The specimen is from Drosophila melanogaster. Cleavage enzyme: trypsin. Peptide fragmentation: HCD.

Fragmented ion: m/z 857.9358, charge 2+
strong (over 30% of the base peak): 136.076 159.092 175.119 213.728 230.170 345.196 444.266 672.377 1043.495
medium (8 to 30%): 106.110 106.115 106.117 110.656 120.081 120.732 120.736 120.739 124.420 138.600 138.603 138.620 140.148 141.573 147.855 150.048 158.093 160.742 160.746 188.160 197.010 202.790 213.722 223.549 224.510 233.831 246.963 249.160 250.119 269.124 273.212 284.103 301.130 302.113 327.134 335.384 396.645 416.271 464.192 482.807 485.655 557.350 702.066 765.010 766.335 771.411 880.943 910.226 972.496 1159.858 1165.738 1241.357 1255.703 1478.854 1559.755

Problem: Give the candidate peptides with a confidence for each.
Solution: [TMT6plex]-DVLDWNYYIER
Reliability: 99%
Next best: n/a

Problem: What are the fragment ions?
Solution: 175.119 y1 | 1043.495 y7 | 345.196 b1 | 444.266 b2 | 557.350 b3 | 672.377 b4 | 972.496 b6 | 158.093 y1-NH3 | 416.271 a2 | 301.130 int WN | 302.113 int DW | 327.134 int YY | 464.192 int WNY | 136.076 imm Y | 159.092 imm W | 230.170 cleaved tag